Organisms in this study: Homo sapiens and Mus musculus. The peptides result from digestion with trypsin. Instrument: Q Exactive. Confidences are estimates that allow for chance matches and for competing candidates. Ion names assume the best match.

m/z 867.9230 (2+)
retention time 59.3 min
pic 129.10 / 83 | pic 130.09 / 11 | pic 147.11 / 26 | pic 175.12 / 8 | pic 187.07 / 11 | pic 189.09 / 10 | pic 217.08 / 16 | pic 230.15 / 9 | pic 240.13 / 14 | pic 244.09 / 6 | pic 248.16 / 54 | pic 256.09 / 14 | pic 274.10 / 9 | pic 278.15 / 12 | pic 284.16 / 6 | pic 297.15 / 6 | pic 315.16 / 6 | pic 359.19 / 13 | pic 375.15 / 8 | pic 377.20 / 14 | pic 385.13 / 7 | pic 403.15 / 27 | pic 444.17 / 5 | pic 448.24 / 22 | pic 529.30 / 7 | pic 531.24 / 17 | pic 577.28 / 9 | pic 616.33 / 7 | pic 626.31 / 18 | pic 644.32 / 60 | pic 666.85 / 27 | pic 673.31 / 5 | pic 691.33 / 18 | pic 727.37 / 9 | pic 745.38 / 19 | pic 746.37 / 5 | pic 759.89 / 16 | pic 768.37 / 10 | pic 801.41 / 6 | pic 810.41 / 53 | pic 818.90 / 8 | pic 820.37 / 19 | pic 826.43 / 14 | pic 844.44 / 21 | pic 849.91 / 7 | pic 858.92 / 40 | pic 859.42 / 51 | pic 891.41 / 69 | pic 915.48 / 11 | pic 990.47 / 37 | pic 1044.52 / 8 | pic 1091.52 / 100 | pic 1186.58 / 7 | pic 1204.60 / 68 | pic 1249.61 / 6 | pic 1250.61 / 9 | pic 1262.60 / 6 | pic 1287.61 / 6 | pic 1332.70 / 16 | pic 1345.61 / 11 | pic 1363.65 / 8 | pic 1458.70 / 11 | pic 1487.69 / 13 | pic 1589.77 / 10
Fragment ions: y1 +K = 147.11 | y2 +T = 248.16 | y3 +E = 377.20 | y4 +A = 448.24 | y5 +E = 577.28 | y6 +N = 691.33 | y7 +E = 820.37 | y8 +A = 891.41 | y9 +V = 990.47 | y10 +T = 1091.52 | y11 +L = 1204.60 | y12 +K = 1332.70 | y12²⁺ = 666.85 | y14²⁺ +GE = 759.89 | y15²⁺ +T = 810.41 | b2 +DT = 217.08 | b3 +G = 274.10 | b4 +E = 403.15 | b5 +K = 531.24 | b6 +L = 644.32 | b7 +T = 745.38 | b8 +V = 844.44 | b9 +A = 915.48 | b10 +E = 1044.52 | b12 +NE = 1287.61 | b14 +AE = 1487.69 | y1-H2O = 129.10 | y1-NH3 = 130.09 | y2-H2O = 230.15 | y3-H2O = 359.19 | y6-H2O = 673.31 | y15-H2O²⁺ = 801.41 | b3-H2O = 256.09 | b4-H2O = 385.13 | b6-H2O = 626.31 | b7-H2O = 727.37 | b8-H2O = 826.43 | a2 = 189.09 | a4 = 375.15 | a6 = 616.33 | parent-H2O²⁺ = 858.92 | parent-NH3²⁺ = 859.42 | internal GE = 187.07 | internal EN = 244.09 | internal GEK-H2O = 297.15 | internal GEK = 315.16 | internal AENE = 444.17
Peptide call: DTGEKLTVAENEAETK 0.99
Modifications: none; Formula: C71H119N19O31; Theoretical neutral mass: 1733.8319 Da; Share of listed intensity explained: 88%; Bond coverage: 15 of 15; Protein match: Bifunctional glutamate/proline--tRNA ligase (EPRS1, P07814); Organism: Homo sapiens; Observed mass: 1733.831 Da; Order not shown by the fragments: none